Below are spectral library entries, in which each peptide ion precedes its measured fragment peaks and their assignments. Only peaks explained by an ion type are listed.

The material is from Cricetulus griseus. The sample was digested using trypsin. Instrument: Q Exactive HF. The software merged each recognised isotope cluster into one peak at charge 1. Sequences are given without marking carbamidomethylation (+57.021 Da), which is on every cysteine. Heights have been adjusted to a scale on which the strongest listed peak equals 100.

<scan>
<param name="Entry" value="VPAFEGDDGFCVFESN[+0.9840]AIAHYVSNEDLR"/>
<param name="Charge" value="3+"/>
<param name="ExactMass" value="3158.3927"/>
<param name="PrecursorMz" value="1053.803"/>
<mz_array>169.0970 169.1333 175.1188 197.1284 268.1654 271.1760 277.1188 288.2028 316.1656 387.2388 403.2310 415.2352 445.2090 502.2267 544.2795 602.2839 617.2546 646.3134 716.3270 733.3530 831.3538 832.4177 888.3690 995.4794 1035.4336 1062.9955 1063.4893 1132.5382 1195.4705 1203.5741 1294.5392 1316.6591 1387.6981 1502.7261 1589.7562 1718.7994 1865.8678 1964.9174 2106.9768 2329.0627 2598.1172 2616.1323 2727.1553 2745.1609 2892.2334 2963.2546 3060.3391</mz_array>
<intensity_array>20 14 14 19 18 6 12 100 21 13 7 8 21 6 11 7 12 6 7 40 8 42 9 70 8 5 9 70 18 64 16 31 71 38 49 7 38 9 12 22 6 31 9 10 16 17 22</intensity_array>
<label>"internal-PA" "a(2)" "y(1)" "b(2)" "b(3)" "y(2)-NH3" "internal-FE" "y(2)" "internal-PAF" "a(4)" "y(3)" "b(4)" "internal-PAFE" "internal-PAFEG" "b(5)" "y(10)++" "internal-PAFEGD" "y(5)" "b(7)" "y(6)" "b(8)" "y(7)" "b(9)" "y(8)" "b(10)" "y(18)++" "y(18)++ isotope" "y(9)" "b(11)" "y(10)" "b(12)" "y(11)" "y(12)" "y(13)" "y(14)" "y(15)" "y(16)" "y(17)" "y(18)-H2O" "y(20)" "y(23)-H2O" "y(23)" "y(24)-H2O" "y(24)" "y(25)" "y(26)" "y(27)"</label>
</scan>
Certainty: very strong

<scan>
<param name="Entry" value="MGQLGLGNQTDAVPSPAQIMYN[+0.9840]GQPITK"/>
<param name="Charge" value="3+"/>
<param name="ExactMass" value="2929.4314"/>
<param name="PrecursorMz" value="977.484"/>
<mz_array>147.1126 157.0968 167.0812 169.0968 183.1491 185.0917 211.1435 228.1340 230.1494 248.1605 297.1560 312.1902 317.1265 353.1817 410.2403 430.2133 458.2964 481.2409 541.2819 583.2960 594.3270 600.3184 643.3798 758.4030 903.4535 921.4674 1034.4980 1052.5061 1165.5927 1168.5356 1186.5551 1267.5999 1285.6210 1293.6571 1461.7365 1645.8221</mz_array>
<intensity_array>11 9 9 15 12 13 9 10 9 30 85 12 19 14 27 9 100 31 13 14 24 15 50 77 10 74 11 84 39 24 14 18 23 10 24 30</intensity_array>
<label>"y(1)" "internal-PS-CO" "internal-PS-H2O" "internal-PA" "internal-PI-CO" "internal-PS" "internal-PI" "internal-GLG" "y(2)-H2O" "y(2)" "internal-PAQ" "internal-PIT" "b(3)" "internal-PSPA" "internal-PAQI" "b(4)" "y(4)" "internal-PSPAQ" "internal-PAQIM" "y(10)++" "internal-PSPAQI" "b(6)" "y(6)" "y(7)" "y(8)-H2O" "y(8)" "y(9)-H2O" "y(9)" "y(10)" "b(12)-H2O" "b(12)" "b(13)-H2O" "b(13)" "y(11)" "y(13)" "y(15)"</label>
</scan>
Certainty: very strong

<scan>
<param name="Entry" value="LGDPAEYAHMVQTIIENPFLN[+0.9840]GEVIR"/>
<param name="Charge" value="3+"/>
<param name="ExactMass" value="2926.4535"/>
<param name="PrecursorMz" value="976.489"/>
<mz_array>175.1189 212.1026 215.1386 217.1332 233.1642 243.1333 245.1276 261.1590 286.1395 298.1382 387.2715 573.3353 583.2726 671.3361 688.3615 801.4498 948.5161 954.4300 1045.5663 1085.4718 1159.6077 1184.5403 1271.6281 1288.6512 1312.5970 1395.6335 1401.7375 1413.6475 1508.7156</mz_array>
<intensity_array>6 5 16 7 9 23 6 9 7 5 5 53 6 5 49 30 16 5 100 7 27 22 8 22 15 48 18 25 8</intensity_array>
<label>"y(1)" "internal-NP" "internal-TI" "internal-PF-CO" "internal-FL-CO" "internal-IE" "internal-PF" "internal-FL" "b(3)" "internal-PAE" "y(3)" "y(5)" "b(6)" "y(6)-NH3" "y(6)" "y(7)" "y(8)" "b(9)" "y(9)" "b(10)" "y(10)" "b(11)" "y(11)-NH3" "y(11)" "b(12)" "b(13)-H2O" "y(12)" "b(13)" "b(14)-H2O"</label>
</scan>
Certainty: very strong